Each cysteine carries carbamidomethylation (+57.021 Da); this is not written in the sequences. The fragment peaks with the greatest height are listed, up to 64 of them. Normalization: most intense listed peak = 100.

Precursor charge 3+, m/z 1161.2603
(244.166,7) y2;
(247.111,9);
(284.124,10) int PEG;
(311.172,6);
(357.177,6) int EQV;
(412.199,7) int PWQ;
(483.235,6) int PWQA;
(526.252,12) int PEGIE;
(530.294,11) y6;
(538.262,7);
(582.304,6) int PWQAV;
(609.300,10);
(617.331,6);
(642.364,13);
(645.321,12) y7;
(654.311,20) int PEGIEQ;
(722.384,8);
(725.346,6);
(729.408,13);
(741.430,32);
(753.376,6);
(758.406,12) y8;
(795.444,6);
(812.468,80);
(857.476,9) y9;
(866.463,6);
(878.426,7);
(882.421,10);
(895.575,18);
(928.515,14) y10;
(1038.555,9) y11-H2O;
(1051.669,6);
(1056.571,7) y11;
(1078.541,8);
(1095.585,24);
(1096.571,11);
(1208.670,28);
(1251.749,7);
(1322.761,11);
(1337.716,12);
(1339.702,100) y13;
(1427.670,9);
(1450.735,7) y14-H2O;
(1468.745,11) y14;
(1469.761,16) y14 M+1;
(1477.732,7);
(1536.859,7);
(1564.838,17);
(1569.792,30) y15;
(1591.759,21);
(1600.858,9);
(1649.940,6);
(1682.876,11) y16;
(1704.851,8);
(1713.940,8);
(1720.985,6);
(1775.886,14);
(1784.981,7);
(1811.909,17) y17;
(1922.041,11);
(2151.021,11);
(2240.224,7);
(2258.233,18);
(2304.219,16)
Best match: (+42.01)-M(+15.99)QVAFLVAPEGIEQVELTEPWQAVIDAGGTPK, probability 0.90
Formula: C157H245N37O50S; Calculated mass: 3480.7487 Da; Precursor error: +3.0 ppm; Backbone bonds with an ion: 12 of 31; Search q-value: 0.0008; Protein: Cysteine protease YraA (yraA1, A0ABY3YVX8); Location: 1-32; Neutral mass: 3480.759 Da; Residues whose order the peaks leave open: M1-V15, P20-W21, A27-T30, P31-K32

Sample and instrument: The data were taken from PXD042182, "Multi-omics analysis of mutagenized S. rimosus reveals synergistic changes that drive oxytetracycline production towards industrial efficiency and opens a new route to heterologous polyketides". organism=Streptomyces rimosus subsp. rimosus. Sample details: material: cells. Enzyme used for proteolysis: trypsin. Which instrument? Q Exactive HF. Fragment peaks have been charge-reduced to 1+ wherever their charge could be determined.